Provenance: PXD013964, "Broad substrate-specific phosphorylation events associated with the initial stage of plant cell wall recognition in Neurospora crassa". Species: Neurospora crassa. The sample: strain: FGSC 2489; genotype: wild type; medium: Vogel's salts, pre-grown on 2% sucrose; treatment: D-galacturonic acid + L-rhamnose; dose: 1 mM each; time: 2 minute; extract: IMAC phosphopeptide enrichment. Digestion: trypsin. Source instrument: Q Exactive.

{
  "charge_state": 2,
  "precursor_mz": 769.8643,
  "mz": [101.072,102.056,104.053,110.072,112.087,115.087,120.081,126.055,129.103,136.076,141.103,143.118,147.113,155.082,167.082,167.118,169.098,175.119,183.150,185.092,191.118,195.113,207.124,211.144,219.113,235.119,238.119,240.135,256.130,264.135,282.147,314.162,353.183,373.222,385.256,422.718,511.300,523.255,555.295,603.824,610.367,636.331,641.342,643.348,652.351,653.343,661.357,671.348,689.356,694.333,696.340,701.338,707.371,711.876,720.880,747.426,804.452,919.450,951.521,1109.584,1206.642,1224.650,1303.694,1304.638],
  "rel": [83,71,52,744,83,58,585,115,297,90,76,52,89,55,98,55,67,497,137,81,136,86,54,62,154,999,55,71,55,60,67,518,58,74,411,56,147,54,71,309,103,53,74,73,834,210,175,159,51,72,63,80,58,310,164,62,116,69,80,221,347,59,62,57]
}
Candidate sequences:
1) HPPSAFGHVGS(ph)PLR (confidence 0.99)
Modified residues: phosphorylation on S11; Molecular formula: C66H100N21O20P; Calculated monoisotopic mass: 1537.7191 Da; Intensity explained: 73%; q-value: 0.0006; Protein match: Spindle poison sensitivity protein Scp3 (NCU05007, Q7RWD0); Protein's organism: Neurospora crassa; Observed mass: 1537.714 Da
Fragment annotation: 110.072 -> imm. H | 112.087 -> imm. R-NH3 | 120.081 -> imm. F | 167.082 -> PS-H2O internal | 167.118 -> PP-CO internal | 175.119 -> y1 | 183.150 -> PL-CO internal | 185.092 -> PS internal | 191.118 -> AF-CO internal | 195.113 -> PP internal | 207.124 -> a2 | 211.144 -> PL internal | 219.113 -> AF internal | 235.119 -> b2 | 238.119 -> PSA-H2O internal | 256.130 -> PSA internal | 264.135 -> PPS-H2O internal | 282.147 -> PPS internal | 314.162 -> b3-H2O | 353.183 -> PPSA internal | 385.256 -> y3 | 511.300 -> y5-H3PO4 | 555.295 -> y11-H3PO4++ | 603.824 -> y12-H3PO4++ | 610.367 -> y6-H3PO4 | 652.351 -> y13-H3PO4++ | 694.333 -> b7 | 701.338 -> y13++ | 720.880 -> precursor-H3PO4++ | 747.426 -> y7-H3PO4 | 804.452 -> y8-H3PO4 | 951.521 -> y9-H3PO4 | 1109.584 -> y11-H3PO4 | 1206.642 -> y12-H3PO4 | 1303.694 -> y13-H3PO4